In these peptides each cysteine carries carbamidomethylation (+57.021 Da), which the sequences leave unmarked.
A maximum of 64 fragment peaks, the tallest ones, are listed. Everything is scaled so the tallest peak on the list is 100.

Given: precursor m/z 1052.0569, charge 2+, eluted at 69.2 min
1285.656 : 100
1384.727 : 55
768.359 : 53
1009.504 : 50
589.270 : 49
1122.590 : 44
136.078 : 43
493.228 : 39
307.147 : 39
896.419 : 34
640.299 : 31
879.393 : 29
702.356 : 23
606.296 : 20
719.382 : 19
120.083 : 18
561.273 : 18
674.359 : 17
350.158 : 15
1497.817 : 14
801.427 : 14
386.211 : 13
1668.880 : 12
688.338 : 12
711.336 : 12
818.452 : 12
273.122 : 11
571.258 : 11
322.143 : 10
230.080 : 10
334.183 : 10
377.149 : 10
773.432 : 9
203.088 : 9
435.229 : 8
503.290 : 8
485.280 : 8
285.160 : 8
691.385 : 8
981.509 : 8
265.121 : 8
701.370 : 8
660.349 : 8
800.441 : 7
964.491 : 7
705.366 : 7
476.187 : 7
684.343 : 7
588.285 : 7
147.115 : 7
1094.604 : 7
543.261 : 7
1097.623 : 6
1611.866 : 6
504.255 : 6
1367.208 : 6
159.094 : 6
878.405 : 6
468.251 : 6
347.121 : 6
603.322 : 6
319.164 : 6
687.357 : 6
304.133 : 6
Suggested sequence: IGYTGNLVYLIQGAFWCK
Reliability: firm, 99%
Modifications: only the fixed ones
Molecular formula: C100H147N23O25S
Theoretical neutral mass: 2102.0659 Da
From protein: Peptidoglycan binding-like domain-containing protein (BN424_mp0034, A0A1Z5AWZ8)
Protein positions: 6-23
Identified fragments:
1285.656 : 100 = y_10
1384.727 : 55 = y_11
768.359 : 53 = y_6
1009.504 : 50 = y_8
589.270 : 49 = b_6-NH3
1122.590 : 44 = y_9
136.078 : 43 = imm Y
493.228 : 39 = y_3
307.147 : 39 = y_2
896.419 : 34 = y_7
640.299 : 31 = y_4
879.393 : 29 = y_7-NH3
702.356 : 23 = b_7-NH3
606.296 : 20 = b_6
719.382 : 19 = b_7
120.083 : 18 = imm F
561.273 : 18 = ?
674.359 : 17 = ?
350.158 : 15 = ?
1497.817 : 14 = y_12
801.427 : 14 = b_8-NH3
386.211 : 13 = int(TGNL)
1668.880 : 12 = y_14
688.338 : 12 = ?
711.336 : 12 = y_5
818.452 : 12 = b_8
273.122 : 11 = int(TGN)
571.258 : 11 = ?
322.143 : 10 = int(GYT)
230.080 : 10 = ?
334.183 : 10 = b_3
377.149 : 10 = ?
773.432 : 9 = ?
203.088 : 9 = ?
435.229 : 8 = b_4
503.290 : 8 = ?
485.280 : 8 = ?
285.160 : 8 = int(GNL)
691.385 : 8 = a_7
981.509 : 8 = b_9
265.121 : 8 = int(YT)
701.370 : 8 = b_7-H2O
660.349 : 8 = ?
800.441 : 7 = b_8-H2O
964.491 : 7 = b_9-NH3
705.366 : 7 = ?
476.187 : 7 = ?
684.343 : 7 = ?
588.285 : 7 = b_6-H2O
147.115 : 7 = y_1
1094.604 : 7 = b_10
543.261 : 7 = ?
1097.623 : 6 = ?
1611.866 : 6 = y_13
504.255 : 6 = ?
1367.208 : 6 = ?
159.094 : 6 = imm W
878.405 : 6 = ?
468.251 : 6 = ?
347.121 : 6 = int(WC)
603.322 : 6 = ?
319.164 : 6 = ?
687.357 : 6 = ?
304.133 : 6 = int(GYT-H2O)

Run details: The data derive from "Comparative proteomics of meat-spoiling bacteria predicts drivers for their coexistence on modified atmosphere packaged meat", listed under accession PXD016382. Recorded for this sample: material: bacterial cells; medium: meat simulation medium; time: exponential growth phase. The protease here was trypsin. MS2 spectra: HCD, acquired on Q Exactive HF-X.